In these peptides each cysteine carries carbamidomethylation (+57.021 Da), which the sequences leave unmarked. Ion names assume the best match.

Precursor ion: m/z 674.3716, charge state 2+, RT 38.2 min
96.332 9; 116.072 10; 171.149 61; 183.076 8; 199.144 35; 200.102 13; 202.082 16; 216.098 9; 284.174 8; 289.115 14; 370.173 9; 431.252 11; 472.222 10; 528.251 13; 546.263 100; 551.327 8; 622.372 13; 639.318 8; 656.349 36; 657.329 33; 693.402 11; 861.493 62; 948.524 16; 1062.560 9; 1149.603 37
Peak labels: y2 (284.174), y5 (551.327), y6 (622.372), y7 (693.402), y9 (861.493), y9++ (431.252), y10 (948.524), y11 (1062.560), y12 (1149.603), b2 (199.144), a2 (171.149), int AAG (200.102), int SN (202.082), int SNS (289.115), int NSPA (370.173)
Possible peptides:
#1 VVSNSPAAAGPLHK: 99%
Modifications: none; Molecular formula: C59H98N18O18; Theoretical neutral mass: 1346.7306 Da; Mass error: -1.5 ppm; Intensity explained: 58%; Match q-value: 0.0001; Taxon: Chlamydomonas reinhardtii; Order not shown by the fragments: P6-A7, G10-L12, H13-K14

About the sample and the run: Species: Chlamydomonas reinhardtii. Recorded for this sample: material: soluble secretome of mating gametes; extract: SDS-PAGE gel slice, tryptic digest. The protein sample was treated with trypsin for digestion. Run on Orbitrap Fusion.